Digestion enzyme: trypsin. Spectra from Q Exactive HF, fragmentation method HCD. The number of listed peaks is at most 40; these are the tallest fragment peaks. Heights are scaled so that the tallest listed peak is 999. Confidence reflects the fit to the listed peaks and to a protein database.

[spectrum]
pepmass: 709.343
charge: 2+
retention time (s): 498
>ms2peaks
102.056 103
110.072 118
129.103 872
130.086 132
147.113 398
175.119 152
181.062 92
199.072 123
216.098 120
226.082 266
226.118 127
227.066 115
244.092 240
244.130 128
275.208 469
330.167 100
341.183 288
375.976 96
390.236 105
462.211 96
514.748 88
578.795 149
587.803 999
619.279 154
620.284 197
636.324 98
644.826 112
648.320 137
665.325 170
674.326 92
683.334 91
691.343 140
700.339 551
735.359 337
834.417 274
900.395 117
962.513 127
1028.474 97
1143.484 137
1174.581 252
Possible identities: {"ENPDKVSEEDKK": "confident"}
PTMs: none
Monoisotopic mass: 1416.6733 Da
Matched intensity: 79%
Bonds covered: 9 of 11
Order not shown by the fragments: P3-D4
Peak assignments: 102.06 (a1+), 129.10 (y1-H2O+), 130.09 (y1-NH3+), 147.11 (y1+), 216.10 (a2+), 226.08 (b2-H2O+), 227.07 (b2-NH3+), 244.09 (b2+), 244.13 (internal DK), 275.21 (y2+), 341.18 (internal PDK), 390.24 (y3+), 578.80 (y10-H2O++), 587.80 (y10++), 644.83 (y11++), 648.32 (y5+), 665.33 (b6-H2O+), 683.33 (b6+), 700.34 (precursor-H2O++), 735.36 (y6+), 834.42 (y7+), 962.51 (y8+), 1028.47 (b9+), 1143.48 (b10+), 1174.58 (y10+)